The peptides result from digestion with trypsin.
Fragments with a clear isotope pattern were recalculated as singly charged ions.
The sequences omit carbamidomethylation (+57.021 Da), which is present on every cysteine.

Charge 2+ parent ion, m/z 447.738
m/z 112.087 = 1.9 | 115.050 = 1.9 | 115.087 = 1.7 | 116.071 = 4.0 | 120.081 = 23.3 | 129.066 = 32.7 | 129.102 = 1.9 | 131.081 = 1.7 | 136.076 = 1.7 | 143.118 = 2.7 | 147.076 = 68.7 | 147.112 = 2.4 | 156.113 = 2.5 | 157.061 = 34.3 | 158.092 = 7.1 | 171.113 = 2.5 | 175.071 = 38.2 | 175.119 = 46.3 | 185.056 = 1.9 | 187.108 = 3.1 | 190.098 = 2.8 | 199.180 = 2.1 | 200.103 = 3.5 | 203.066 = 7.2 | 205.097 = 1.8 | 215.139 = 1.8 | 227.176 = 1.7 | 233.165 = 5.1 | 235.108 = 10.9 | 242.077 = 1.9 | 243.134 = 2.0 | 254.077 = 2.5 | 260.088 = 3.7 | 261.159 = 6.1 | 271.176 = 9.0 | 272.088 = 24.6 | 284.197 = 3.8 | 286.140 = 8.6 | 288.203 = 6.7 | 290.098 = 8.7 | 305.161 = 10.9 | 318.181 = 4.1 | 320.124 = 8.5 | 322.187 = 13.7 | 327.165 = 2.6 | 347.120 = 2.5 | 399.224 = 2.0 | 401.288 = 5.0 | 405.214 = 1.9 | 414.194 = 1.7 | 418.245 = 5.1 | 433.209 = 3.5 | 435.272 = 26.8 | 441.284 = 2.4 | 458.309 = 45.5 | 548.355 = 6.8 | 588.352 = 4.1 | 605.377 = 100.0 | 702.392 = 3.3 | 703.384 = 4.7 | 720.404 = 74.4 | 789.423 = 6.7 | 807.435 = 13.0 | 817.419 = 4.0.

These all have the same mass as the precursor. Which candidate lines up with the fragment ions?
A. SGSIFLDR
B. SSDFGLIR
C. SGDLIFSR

B. Tally of matched b and y ions: 2 for A, 9 for B and 3 for C.

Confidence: high, 99%
Interpreted peaks: imm R-NH3 at 112.087, imm F at 120.081, int(GL-CO) at 143.118, a2 at 147.076, b2-H2O at 157.061, y1-NH3 at 158.092, int(GL) at 171.113, b2 at 175.071, y1 at 175.119, int(SD-H2O) at 185.056, int(LI-CO) at 199.180, int(SD) at 203.066, int(FG) at 205.097, int(LI) at 227.176, y2-NH3 at 271.176, b3-H2O at 272.088, int(GLI) at 284.197, y2 at 288.203, b3 at 290.098, int(FGL) at 318.181, int(DFG) at 320.124, y3 at 401.288, int(DFGL) at 433.209, y4-NH3 at 441.284, y4 at 458.309, y5-NH3 at 588.352, y5 at 605.377, y6-H2O at 702.392, y6-NH3 at 703.384, y6 at 720.404, y7-H2O at 789.423, y7 at 807.435